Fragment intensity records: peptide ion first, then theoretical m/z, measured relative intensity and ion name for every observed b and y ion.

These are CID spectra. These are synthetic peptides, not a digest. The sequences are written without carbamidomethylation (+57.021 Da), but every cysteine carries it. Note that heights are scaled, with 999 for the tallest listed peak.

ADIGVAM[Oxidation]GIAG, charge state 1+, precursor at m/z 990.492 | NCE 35
464.217 <40> y5;
527.282 <20> b6;
535.254 <60> y6;
674.318 <90> b7;
691.344 <30> y8;
731.339 <60> b8;
804.428 <50> y9;
844.423 <999> b9;
915.460 <729> b10

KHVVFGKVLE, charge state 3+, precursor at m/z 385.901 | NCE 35
148.060 <250> y1;
183.118 <20> b3++;
232.653 <529> b4++;
244.658 <10> y4++;
261.145 <50> y2;
266.161 <60> b2;
273.168 <50> y5++;
306.187 <370> b5++;
334.698 <30> b6++;
346.703 <999> y6++;
360.213 <20> y3;
365.230 <509> b3;
396.237 <20> y7++;
398.745 <90> b7++;
448.279 <140> b8++;
464.298 <270> b4;
488.308 <60> y4;
504.821 <460> b9++;
514.300 <20> y9++;
545.329 <799> y5;
611.366 <30> b5;
692.398 <869> y6;
791.466 <20> y7

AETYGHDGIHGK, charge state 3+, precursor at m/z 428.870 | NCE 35
201.087 <120> b2;
256.153 <20> y5++;
302.135 <20> b3;
492.238 <90> y9++;
511.299 <10> y5;
542.762 <999> y10++;
569.749 <20> b11++;
607.283 <40> y11++;
626.326 <10> y6

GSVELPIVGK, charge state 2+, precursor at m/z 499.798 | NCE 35
204.134 <200> y2;
244.129 <60> b3;
303.203 <140> y3;
373.172 <200> b4;
416.287 <20> y4;
427.771 <999> y8++;
471.287 <30> y9++;
486.256 <370> b5;
513.340 <709> y5;
583.309 <10> b6;
626.424 <589> y6;
696.393 <100> b7;
755.466 <769> y7;
795.461 <310> b8;
852.483 <10> b9;
854.535 <70> y8

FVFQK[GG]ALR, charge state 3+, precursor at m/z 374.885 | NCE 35
175.119 <40> y1;
247.144 <240> b2;
288.203 <120> y2;
301.193 <270> y4++;
359.240 <240> y3;
365.222 <130> y5++;
382.708 <20> b5++;
394.213 <30> b3;
418.227 <20> b6++;
438.756 <999> y6++;
474.769 <10> b7++;
488.290 <999> y7++;
522.271 <80> b4;
601.378 <120> y4

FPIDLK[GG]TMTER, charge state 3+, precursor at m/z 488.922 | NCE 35
175.119 <60> y1;
203.108 <10> y3++;
245.128 <150> b2;
268.628 <50> y4++;
304.162 <120> y2;
319.152 <110> y5++;
358.213 <140> b3;
405.209 <999> y3;
414.734 <420> b6++;
440.221 <639> y6++;
465.258 <160> b7++;
473.239 <250> b4;
496.763 <100> y7++;
530.778 <180> b8++;
536.250 <679> y4;
554.277 <120> y8++;
581.302 <40> b9++;
586.324 <410> b5;
610.819 <410> y9++;
637.297 <999> y5;
645.824 <50> b10++;
659.345 <599> y10++;
828.461 <130> b6;
879.435 <10> y6;
929.509 <30> b7

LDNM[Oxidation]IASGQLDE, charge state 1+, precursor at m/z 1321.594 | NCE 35
490.197 <20> b4;
504.230 <20> y4;
561.251 <70> y5;
603.281 <100> b5;
648.284 <160> y6;
674.318 <210> b6;
719.321 <450> y7;
761.350 <140> b7;
818.371 <90> b8;
832.405 <160> y8;
946.430 <589> b9;
979.440 <80> y9;
1059.514 <759> b10;
1093.483 <200> y10;
1174.541 <999> b11;
1208.510 <20> y11

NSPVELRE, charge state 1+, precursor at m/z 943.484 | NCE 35
304.162 <40> y2;
398.203 <40> b4;
417.246 <999> y3;
527.246 <90> b5;
546.288 <30> y4;
640.330 <50> b6;
742.409 <400> y6;
796.431 <839> b7;
829.441 <200> y7

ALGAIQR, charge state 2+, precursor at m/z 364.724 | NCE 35
175.119 <30> y1;
185.128 <350> b2;
242.150 <40> b3;
272.664 <20> y5++;
303.178 <80> y2;
313.187 <110> b4;
329.206 <80> y6++;
416.262 <190> y3;
426.271 <50> b5;
487.299 <40> y4;
544.320 <999> y5;
554.330 <30> b6